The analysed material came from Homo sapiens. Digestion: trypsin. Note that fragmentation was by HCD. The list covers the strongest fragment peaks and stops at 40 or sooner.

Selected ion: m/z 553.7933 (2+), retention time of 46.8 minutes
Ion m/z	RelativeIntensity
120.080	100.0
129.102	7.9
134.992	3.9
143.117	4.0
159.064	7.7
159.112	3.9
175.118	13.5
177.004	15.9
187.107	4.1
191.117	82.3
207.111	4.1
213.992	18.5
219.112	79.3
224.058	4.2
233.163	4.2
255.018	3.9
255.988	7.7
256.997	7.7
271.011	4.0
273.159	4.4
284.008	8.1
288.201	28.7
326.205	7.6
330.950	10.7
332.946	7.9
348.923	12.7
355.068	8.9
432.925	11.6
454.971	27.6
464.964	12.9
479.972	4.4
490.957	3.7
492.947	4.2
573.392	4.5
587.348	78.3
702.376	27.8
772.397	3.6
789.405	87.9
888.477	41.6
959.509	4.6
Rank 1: FAVSDGLELR
Posterior probability: 0.99
Formula: C49H79N13O16
Intensity explained: 71%
Protein match: Solute carrier family 25 member 32 (SLC25A32, Q9H2D1)
Location: 50-59
Stretches of unproven order: G6-E8
Peak assignments: 175.12 (y1), 288.20 (y2), 587.35 (y5), 702.38 (y6), 789.41 (y7), 888.48 (y8), 959.51 (y9), 219.11 (b2), 191.12 (a2), 159.11 (int. VS-CO), 187.11 (int. VS), 120.08 (immonium F)